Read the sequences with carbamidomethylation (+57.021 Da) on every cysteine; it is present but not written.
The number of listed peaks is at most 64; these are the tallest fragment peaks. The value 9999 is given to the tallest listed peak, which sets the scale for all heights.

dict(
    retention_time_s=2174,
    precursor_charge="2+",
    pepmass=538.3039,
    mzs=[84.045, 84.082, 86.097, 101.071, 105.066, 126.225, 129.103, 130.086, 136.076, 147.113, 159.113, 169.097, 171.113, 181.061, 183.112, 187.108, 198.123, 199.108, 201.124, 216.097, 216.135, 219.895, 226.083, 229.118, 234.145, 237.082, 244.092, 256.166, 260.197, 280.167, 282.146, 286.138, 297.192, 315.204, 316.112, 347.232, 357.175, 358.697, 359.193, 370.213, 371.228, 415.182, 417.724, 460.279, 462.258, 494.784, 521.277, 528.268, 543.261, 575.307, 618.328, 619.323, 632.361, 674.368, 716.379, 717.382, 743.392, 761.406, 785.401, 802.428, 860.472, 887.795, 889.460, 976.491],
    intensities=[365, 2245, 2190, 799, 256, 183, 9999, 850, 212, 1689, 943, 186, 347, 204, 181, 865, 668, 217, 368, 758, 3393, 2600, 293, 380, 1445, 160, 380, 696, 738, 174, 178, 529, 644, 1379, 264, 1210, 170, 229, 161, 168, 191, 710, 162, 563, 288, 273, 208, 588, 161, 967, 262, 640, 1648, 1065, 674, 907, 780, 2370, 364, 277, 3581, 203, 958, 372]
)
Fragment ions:
y1 147.113
y2 234.145
y3 347.232
y4 462.258
y6 632.361
y7 761.406
y8 860.472
y9++ 494.784
b2 216.135
b3 315.204
y1-H2O 129.103
y1-NH3 130.086
y7-H2O 743.392
b2-H2O 198.123
b2-NH3 199.108
b3-H2O 297.192
int(VEG) 286.138
int(EGLD) 415.182
imm E-H2O 84.045
imm K-NH3 84.082
imm L/I 86.097
Peptide candidates: {"SKVEGLDLSK": 0.99}
Modified residues: none | Precursor mass error: +1.1 ppm | Backbone bonds with an ion: 8 of 9 | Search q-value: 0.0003 | Residues whose order the peaks leave open: G5-L6

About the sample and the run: The sample was sourced from Drosophila melanogaster. Sample conditions: material: flight muscle. The enzyme used for digestion was trypsin. Acquisition details: instrument Q Exactive HF, fragmentation HCD.